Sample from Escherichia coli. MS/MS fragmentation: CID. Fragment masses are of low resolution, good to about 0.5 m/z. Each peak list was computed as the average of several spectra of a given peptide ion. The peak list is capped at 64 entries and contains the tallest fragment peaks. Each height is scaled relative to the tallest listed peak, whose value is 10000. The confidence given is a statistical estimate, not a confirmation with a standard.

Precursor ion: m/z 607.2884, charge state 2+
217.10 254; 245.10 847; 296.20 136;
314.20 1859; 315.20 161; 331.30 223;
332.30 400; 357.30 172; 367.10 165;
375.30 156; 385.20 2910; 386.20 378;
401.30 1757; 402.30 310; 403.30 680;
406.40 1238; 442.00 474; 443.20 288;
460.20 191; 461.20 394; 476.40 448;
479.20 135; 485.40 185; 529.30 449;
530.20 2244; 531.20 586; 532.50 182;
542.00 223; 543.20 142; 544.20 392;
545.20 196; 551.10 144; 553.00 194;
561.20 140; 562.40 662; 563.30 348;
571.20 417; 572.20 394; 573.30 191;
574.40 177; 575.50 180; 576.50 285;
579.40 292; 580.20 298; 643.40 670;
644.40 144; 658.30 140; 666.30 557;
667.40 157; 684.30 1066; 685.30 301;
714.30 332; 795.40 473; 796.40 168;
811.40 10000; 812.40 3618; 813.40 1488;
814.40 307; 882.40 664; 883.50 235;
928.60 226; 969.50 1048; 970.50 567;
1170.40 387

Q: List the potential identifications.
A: DESAPALEPER
P(correct): 0.99

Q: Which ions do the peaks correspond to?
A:
m/z 217.10: a2
m/z 245.10: b2
m/z 314.20: b3-H2O
m/z 385.20: b4-H2O
m/z 386.20: b4-H2O M+1
m/z 401.30: y3
m/z 402.30: y3 M+1
m/z 403.30: b4
m/z 406.40: y7^2+
m/z 530.20: y4
m/z 531.20: y4 M+1
m/z 571.20: b6
m/z 643.40: y5
m/z 644.40: y5 M+1
m/z 666.30: b7-H2O
m/z 667.40: b7-H2O M+1
m/z 684.30: b7
m/z 685.30: b7 M+1
m/z 714.30: y6
m/z 795.40: b8-H2O
m/z 796.40: b8-H2O M+1
m/z 811.40: y7
m/z 812.40: y7 M+1
m/z 813.40: b8
m/z 814.40: b8 M+1
m/z 969.50: y9
m/z 970.50: y9 M+1

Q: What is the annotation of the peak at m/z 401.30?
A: m/z 401.30 is y3: the last 3 residues (PER), charge 1+.

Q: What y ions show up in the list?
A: y3, y4, y5, y6, y7 and y9.

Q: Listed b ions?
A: b2, b4, b6, b7 and b8.

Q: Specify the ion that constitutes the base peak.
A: At m/z 811.40 the ion is y7, which denotes the last 7 residues (PALEPER), charge 1+.